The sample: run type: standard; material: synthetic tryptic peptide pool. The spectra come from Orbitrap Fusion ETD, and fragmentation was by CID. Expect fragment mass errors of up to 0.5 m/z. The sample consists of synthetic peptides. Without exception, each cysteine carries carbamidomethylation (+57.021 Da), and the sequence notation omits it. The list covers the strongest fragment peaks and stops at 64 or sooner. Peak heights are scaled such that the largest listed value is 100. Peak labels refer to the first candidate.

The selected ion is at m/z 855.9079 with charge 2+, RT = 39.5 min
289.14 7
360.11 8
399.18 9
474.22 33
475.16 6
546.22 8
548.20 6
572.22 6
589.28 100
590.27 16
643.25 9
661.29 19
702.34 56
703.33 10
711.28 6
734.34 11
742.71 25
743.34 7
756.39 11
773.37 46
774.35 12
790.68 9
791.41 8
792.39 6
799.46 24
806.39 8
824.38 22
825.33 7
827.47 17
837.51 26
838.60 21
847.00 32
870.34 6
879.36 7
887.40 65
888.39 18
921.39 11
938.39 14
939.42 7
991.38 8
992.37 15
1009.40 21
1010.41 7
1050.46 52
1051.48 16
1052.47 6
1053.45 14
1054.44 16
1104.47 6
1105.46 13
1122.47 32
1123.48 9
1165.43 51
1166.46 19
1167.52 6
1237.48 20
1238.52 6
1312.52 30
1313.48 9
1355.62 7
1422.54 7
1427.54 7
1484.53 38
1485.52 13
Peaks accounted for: 289.14 -> y2, 360.11 -> y3, 474.22 -> y4, 589.28 -> y5, 702.34 -> y6, 773.37 -> y7, 887.40 -> y8, 1050.46 -> y9, 1165.43 -> y10, 1312.52 -> y11, 1427.54 -> y12, 1484.53 -> y13, 742.71 -> y13++, 799.46 -> y14++, 399.18 -> b4, 546.22 -> b5, 661.29 -> b6, 824.38 -> b7, 938.39 -> b8, 1009.40 -> b9, 1122.47 -> b10, 1237.48 -> b11, 1422.54 -> b13, 572.22 -> y5-NH3, 756.39 -> y7-NH3, 870.34 -> y8-NH3, 643.25 -> b6-H2O, 806.39 -> b7-H2O, 921.39 -> b8-NH3, 991.38 -> b9-H2O, 992.37 -> b9-NH3, 1104.47 -> b10-H2O, 1105.46 -> b10-NH3, 847.00 -> prec-H2O++, 475.16 -> y4 iso1, 590.27 -> y5 iso1, 703.33 -> y6 iso1, 774.35 -> y7 iso1, 825.33 -> b7 iso1, 888.39 -> y8 iso1, 939.42 -> b8 iso1, 1010.41 -> b9 iso1, 1051.48 -> y9 iso1, 1123.48 -> b10 iso1, 1166.46 -> y10 iso1, 1238.52 -> b11 iso1, 1313.48 -> y11 iso1, 1485.52 -> y13 iso1
Proposed sequence: ILGDFDYNAIDNANR
Probability correct: 99%
Modified residues: none
Theoretical neutral mass: 1709.8009 Da
Precursor mass error: +0.2 ppm
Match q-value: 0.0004
Neutral mass: 1709.801 Da
Residues whose order the peaks leave open: N14-R15